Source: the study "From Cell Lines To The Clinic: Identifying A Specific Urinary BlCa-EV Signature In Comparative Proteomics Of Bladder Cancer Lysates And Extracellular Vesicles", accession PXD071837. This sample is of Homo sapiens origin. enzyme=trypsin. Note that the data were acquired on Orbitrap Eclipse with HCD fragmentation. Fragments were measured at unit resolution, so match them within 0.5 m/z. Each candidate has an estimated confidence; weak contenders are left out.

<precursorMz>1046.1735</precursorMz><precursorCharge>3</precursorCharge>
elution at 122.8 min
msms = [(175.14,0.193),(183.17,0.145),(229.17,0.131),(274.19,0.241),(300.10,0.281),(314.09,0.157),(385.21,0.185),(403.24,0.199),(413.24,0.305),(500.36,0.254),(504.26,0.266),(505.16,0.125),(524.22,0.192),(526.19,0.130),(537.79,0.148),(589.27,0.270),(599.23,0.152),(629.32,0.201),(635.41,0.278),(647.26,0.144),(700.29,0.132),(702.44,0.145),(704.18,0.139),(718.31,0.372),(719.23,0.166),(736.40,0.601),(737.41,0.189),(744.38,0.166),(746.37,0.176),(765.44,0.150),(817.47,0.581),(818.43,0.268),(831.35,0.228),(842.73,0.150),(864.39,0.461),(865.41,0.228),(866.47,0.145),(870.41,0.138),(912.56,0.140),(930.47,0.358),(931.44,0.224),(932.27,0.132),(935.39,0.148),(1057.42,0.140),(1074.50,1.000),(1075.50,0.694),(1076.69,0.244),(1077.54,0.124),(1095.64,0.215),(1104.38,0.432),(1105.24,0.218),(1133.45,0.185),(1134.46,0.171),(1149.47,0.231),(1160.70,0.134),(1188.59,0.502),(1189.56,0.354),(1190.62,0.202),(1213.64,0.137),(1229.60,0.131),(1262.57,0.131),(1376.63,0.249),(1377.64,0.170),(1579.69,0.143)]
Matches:
1. AFADALEVIPMALSENSGMN(deam)PIQTMTEVR (0.60)
2. AFADALEVIPMALSEN(deam)SGMNPIQTMTEVR (0.40)
Positional isomers that this scan does not fully resolve.
Taxon: Homo sapiens; Neutral mass: 3135.499 Da
Annotated peaks under the best match: {"175.14": "y1", "274.19": "y2", "403.24": "y3", "504.26": "y4", "635.41": "y5", "736.40": "y6", "864.39": "y7", "1074.50": "y9", "537.79": "y9²⁺", "1189.56": "y10", "1377.64": "y12", "1104.38": "y20²⁺", "1160.70": "y21²⁺", "589.27": "b6", "718.31": "b7", "817.47": "b8", "930.47": "b9", "1229.60": "b12", "385.21": "y3-H2O", "700.29": "b7-H2O", "912.56": "b9-H2O", "719.23": "b7 13C", "737.41": "y6 13C", "818.43": "b8 13C", "865.41": "y7 13C", "931.44": "b9 13C", "1075.50": "y9 13C", "1190.62": "y10 13C"}